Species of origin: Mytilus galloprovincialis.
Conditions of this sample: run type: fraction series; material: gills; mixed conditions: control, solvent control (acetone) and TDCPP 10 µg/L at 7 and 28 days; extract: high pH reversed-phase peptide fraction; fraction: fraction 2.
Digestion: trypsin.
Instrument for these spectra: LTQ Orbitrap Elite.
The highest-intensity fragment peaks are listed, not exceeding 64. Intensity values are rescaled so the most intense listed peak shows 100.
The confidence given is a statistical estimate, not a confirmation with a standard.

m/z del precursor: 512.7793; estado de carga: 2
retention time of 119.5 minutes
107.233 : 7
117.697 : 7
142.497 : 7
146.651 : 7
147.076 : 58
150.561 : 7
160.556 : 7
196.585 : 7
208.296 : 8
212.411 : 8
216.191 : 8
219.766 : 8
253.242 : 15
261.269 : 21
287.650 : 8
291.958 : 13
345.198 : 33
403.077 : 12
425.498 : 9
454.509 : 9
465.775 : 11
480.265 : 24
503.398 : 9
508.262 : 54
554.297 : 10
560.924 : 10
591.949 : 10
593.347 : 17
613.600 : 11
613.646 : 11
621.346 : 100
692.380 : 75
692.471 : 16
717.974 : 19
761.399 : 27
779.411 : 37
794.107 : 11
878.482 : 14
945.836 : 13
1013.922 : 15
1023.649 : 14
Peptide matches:
1) (+229.16)-DYLASVQ (confidence 98%)
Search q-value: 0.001 | Protein's organism: Mytilus galloprovincialis | Residues whose order the peaks leave open: none
Fragment assignments: 147.076 (y(1)) | 345.198 (b(1)) | 480.265 (a(2)) | 508.262 (b(2)) | 593.347 (a(3)) | 621.346 (b(3)) | 692.380 (b(4)) | 761.399 (b(5)-H2O) | 779.411 (b(5)) | 878.482 (b(6))